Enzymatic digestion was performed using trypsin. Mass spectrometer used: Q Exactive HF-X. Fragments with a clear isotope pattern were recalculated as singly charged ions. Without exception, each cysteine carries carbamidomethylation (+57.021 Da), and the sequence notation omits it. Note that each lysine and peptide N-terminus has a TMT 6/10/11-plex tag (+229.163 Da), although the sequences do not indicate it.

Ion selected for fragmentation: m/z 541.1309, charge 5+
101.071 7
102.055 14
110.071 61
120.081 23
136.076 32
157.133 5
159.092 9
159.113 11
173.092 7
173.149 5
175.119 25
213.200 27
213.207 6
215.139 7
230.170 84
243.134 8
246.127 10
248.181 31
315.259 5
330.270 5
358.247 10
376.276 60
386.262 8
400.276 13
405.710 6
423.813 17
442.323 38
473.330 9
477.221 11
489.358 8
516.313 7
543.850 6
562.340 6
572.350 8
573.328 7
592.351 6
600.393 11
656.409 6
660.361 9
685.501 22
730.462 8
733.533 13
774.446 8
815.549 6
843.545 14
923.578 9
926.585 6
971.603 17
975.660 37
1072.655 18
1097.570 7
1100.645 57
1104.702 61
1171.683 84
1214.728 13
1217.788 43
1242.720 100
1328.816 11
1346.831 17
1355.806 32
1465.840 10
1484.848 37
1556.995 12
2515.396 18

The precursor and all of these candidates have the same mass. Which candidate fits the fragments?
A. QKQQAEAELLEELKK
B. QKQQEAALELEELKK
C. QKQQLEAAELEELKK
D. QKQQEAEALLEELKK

Answer B: QKQQEAALELEELKK. Series b and y, matched ions: 13 for A, 16 for B, 12 for C and 12 for D.

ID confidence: 0.99
Peak annotations: 101.07 immonium Q; 102.06 immonium E; 215.14 internal LE-CO; 230.17 intact tag; 243.13 internal LE; 358.25 b2++; 376.28 y1; 423.81 y3++; 543.85 y5-H2O++; 600.39 y6-H2O++; 730.46 y8++; 733.53 y2; 815.55 a3; 843.55 b3; 971.60 b4; 975.66 y4; 1072.66 a5; 1100.65 b5; 1104.70 y5; 1171.68 b6; 1214.73 a7; 1217.79 y6; 1242.72 b7; 1328.82 y7-H2O; 1346.83 y7; 1355.81 b8; 1484.85 b9